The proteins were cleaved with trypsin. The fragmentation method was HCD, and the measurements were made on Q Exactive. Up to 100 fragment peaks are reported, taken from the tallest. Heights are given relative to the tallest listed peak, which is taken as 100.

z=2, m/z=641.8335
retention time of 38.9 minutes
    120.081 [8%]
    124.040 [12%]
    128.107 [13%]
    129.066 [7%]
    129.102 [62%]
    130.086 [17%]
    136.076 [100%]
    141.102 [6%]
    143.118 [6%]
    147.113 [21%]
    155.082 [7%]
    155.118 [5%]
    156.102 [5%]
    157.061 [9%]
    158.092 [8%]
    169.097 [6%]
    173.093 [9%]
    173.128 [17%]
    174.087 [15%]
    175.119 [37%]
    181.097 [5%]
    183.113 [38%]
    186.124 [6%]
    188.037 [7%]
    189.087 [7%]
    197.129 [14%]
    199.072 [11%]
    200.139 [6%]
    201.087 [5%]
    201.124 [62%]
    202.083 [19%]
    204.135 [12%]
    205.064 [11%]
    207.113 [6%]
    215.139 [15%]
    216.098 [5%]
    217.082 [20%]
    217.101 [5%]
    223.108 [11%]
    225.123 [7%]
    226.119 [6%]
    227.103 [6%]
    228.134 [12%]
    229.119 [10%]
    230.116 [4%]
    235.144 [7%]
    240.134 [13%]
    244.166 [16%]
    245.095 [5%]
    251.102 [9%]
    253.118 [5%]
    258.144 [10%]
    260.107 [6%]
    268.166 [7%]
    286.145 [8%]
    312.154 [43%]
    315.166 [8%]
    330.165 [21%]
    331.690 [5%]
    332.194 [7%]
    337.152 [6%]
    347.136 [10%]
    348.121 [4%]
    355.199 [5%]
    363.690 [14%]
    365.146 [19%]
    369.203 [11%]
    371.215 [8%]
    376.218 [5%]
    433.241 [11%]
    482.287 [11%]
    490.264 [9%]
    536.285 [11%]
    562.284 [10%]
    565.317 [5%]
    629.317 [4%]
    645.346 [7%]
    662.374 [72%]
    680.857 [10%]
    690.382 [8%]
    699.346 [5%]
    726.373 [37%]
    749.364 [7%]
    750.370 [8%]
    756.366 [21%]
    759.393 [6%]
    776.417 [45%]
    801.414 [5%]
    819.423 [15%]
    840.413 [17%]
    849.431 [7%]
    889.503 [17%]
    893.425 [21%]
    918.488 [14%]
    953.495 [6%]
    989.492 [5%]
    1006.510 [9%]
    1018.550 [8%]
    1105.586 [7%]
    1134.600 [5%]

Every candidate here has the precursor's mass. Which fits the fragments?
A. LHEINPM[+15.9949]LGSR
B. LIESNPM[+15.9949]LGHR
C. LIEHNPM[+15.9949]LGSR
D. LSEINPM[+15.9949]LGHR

Answer: D (LSEINPM[+15.9949]LGHR). b and y ions matched in the spectrum: 1 for A, 8 for B, 1 for C and 11 for D.

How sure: near certain, 99%
Annotated peaks: 158.092 y1-NH3, 173.128 a2, 175.119 y1, 183.113 b2-H2O, 201.124 b2, 312.154 b3-H2O, 315.166 y5^2, 330.165 b3, 331.690 y6-CH4SO^2, 363.690 y6^2, 369.203 y3, 482.287 y4, 629.317 y5, 662.374 y6-CH4SO, 726.373 y6, 776.417 y7-CH4SO, 840.413 y7, 889.503 y8-CH4SO, 953.495 y8, 1018.550 y9-CH4SO